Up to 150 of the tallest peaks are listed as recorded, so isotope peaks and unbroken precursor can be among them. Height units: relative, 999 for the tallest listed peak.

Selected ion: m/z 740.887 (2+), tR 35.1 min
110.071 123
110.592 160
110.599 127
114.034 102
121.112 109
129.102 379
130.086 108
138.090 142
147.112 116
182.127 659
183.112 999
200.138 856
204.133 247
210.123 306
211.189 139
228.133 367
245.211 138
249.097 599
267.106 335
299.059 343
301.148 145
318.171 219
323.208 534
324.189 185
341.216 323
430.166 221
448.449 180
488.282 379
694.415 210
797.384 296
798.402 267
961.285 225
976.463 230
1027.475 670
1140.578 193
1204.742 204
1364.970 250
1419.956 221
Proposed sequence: QVLITEHGDLGNGK
Match probability: 99%
Backbone bonds with an ion: 8 of 13
From protein: F-actin-capping protein subunit alpha-2 (CAPZA2, P47755)
Taxon: Homo sapiens
Measured neutral mass: 1479.759 Da
Order not fixed by the main ion series: Q1-V2, T5-E6, H7-D9, L10-G11
Annotation: imm. H 110.071 | y1-H2O 129.102 | y1-NH3 130.086 | y1 147.112 | a2 200.138 | y2 204.133 | b2-H2O 210.123 | b2 228.133 | EH-H2O internal 249.097 | EH internal 267.106 | y3-NH3 301.148 | y3 318.171 | b3-H2O 323.208 | b3-NH3 324.189 | b3 341.216 | y5 488.282 | y8 797.384 | b9-NH3 976.463 | y10 1027.475

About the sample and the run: The biological material was derived from Homo sapiens. The fragments were produced by HCD.